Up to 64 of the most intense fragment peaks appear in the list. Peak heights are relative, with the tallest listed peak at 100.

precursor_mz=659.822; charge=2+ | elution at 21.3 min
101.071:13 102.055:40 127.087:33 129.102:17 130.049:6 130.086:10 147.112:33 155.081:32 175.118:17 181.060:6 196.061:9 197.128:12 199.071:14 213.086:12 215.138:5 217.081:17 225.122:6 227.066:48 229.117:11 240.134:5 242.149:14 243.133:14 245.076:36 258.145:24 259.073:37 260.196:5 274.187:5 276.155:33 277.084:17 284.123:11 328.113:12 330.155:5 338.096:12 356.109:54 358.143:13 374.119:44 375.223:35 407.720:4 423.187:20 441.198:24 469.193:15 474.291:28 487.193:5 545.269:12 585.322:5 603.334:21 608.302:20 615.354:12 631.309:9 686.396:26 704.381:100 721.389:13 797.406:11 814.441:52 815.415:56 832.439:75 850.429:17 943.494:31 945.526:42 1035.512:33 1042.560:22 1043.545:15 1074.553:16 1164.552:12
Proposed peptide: EDELQTEVVEK
Chance of being right: 99%
Modified residues: none
Elemental formula: C55H91N13O24
Theoretical neutral mass: 1317.6300 Da
Matched intensity: 57%
Bond coverage: 9 of 10
Protein match: Uncharacterized protein (NEZAVI_LOCUS4152, A0A9P0EEJ1)
Residues: 483-493
Protein's organism: Nezara viridula
Measured neutral mass: 1317.629 Da
Order taken from the database: E1-D2
Peak labels:
101.071 13 Q immonium
102.055 40 a1+
127.087 33 n/a
129.102 17 y1-H2O+
130.049 6 n/a
130.086 10 y1-NH3+
147.112 33 y1+
155.081 32 n/a
175.118 17 n/a
181.060 6 n/a
196.061 9 n/a
197.128 12 n/a
199.071 14 n/a
213.086 12 n/a
215.138 5 internal EL-CO
217.081 17 a2+
225.122 6 internal EL-H2O
227.066 48 b2-H2O+
229.117 11 internal EV
240.134 5 n/a
242.149 14 internal LQ
243.133 14 internal EL
245.076 36 b2+
258.145 24 y2-H2O+
259.073 37 n/a
260.196 5 n/a
274.187 5 n/a
276.155 33 y2+
277.084 17 n/a
284.123 11 n/a
328.113 12 n/a
330.155 5 n/a
338.096 12 n/a
356.109 54 b3-H2O+
358.143 13 n/a
374.119 44 b3+
375.223 35 y3+
407.720 4 y7-H2O++
423.187 20 n/a
441.198 24 n/a
469.193 15 b4-H2O+
474.291 28 y4+
487.193 5 n/a
545.269 12 n/a
585.322 5 y5-H2O+
603.334 21 y5+
608.302 20 n/a
615.354 12 n/a
631.309 9 n/a
686.396 26 n/a
704.381 100 y6+
721.389 13 n/a
797.406 11 n/a
814.441 52 n/a
815.415 56 y7-NH3+
832.439 75 y7+
850.429 17 n/a
943.494 31 n/a
945.526 42 y8+
1035.512 33 n/a
1042.560 22 n/a
1043.545 15 n/a
1074.553 16 n/a
1164.552 12 n/a

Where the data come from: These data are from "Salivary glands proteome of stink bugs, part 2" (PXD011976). The material is from Nezara viridula. Recorded for this sample: material: salivary glands; sex and stage: mature female; extract: soluble protein extract, trypsin digest. Peptides were produced with trypsin as the protease. What were the spectra measured on? Q Exactive Plus.